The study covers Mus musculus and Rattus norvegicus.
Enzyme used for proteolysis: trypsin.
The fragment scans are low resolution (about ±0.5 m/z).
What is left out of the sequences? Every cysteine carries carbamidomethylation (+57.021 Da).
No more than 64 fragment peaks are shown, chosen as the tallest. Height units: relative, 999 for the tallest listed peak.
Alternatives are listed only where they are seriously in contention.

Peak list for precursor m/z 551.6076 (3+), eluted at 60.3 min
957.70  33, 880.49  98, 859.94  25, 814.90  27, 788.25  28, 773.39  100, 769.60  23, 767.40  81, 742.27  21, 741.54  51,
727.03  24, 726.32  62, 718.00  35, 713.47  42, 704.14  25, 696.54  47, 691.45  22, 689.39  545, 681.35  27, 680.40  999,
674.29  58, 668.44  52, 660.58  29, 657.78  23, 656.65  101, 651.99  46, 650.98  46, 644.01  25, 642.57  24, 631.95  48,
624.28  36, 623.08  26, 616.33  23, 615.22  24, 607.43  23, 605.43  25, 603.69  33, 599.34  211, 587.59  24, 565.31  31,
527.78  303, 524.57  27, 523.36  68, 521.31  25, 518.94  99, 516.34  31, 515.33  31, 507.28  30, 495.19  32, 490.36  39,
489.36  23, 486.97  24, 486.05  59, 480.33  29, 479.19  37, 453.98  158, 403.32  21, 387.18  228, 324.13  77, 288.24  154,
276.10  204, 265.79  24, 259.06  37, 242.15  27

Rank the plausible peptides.
FQPPEPPSPWSDIR (prob. 99%)

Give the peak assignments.
276.10,b(2)
288.24,y(2)
387.18,y(6) 2+
403.32,y(3)
490.36,y(4)
518.94,y(9)-H2O 2+
527.78,y(9) 2+
599.34,b(5)
680.40,y(12)-H2O 2+
689.39,y(12) 2+
773.39,y(6)
880.49,b(8)

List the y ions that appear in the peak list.
y2, y3, y4, y6, y9 and y12.